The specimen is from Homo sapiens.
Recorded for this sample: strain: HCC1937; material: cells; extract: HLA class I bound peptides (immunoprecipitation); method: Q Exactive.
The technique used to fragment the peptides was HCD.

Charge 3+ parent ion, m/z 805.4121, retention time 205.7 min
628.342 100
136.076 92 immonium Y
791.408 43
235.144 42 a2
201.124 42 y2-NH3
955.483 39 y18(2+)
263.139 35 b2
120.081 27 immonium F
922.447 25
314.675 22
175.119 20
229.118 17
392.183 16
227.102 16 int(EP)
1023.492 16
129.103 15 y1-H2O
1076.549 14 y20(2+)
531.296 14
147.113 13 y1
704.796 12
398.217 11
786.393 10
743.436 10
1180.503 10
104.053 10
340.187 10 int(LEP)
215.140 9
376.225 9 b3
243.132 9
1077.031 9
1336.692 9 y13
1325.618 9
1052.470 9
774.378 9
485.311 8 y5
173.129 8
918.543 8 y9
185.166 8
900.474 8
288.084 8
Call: YVLEPEISFTSDN[+0.9840]SFAKGPIAK
Certainty: 90%
PTMs: deamidation on N13
Formula: C111H168N24O36
Calculated mass: 2413.2053 Da
Precursor mass error: +3.8 ppm
Bond coverage: 7 of 21
Source protein: UDP-glucose:glycoprotein glucosyltransferase 1 (UGGT1, Q9NYU2)
Residues: 1039-1060
Species: Homo sapiens